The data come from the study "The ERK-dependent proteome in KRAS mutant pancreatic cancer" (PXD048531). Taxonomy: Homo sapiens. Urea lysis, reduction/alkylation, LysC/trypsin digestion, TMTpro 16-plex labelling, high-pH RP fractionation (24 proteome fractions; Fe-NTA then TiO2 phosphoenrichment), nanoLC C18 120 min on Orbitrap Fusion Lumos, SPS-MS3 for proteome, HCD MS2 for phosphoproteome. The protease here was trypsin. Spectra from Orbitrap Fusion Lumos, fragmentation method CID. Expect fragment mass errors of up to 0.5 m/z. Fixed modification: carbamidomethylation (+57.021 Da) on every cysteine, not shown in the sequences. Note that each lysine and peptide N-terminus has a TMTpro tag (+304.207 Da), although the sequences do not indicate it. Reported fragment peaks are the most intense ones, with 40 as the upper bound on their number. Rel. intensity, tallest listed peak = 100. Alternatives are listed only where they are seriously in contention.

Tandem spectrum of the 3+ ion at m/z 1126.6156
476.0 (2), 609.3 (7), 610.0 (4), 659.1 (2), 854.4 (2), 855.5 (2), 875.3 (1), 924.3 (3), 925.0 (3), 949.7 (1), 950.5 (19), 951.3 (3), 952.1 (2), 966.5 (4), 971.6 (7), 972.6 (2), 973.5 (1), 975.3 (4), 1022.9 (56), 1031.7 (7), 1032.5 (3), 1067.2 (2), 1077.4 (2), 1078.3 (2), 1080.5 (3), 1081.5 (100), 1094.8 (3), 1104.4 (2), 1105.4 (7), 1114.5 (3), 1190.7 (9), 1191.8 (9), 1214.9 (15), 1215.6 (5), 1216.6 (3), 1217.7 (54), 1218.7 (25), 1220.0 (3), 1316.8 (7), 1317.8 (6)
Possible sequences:
1. NETVSEILPSTCIVTLVPGIPTGDEK (confidence 0.60)
Neutral mass: 3376.825 Da
Matched peaks: y6 = 950.5; y9 = 1217.7; y9^2 = 609.3; y10 = 1316.8; y10^2 = 659.1; y18^2 = 1094.8; b7 = 1077.4; b8 = 1190.7; b15^2 = 975.3; b16^2 = 1031.7; b17^2 = 1081.5; b20^2 = 1214.9; b16-H2O^2 = 1022.9; b7 M+1 = 1078.3; y9 M+1 = 1218.7; y10 M+1 = 1317.8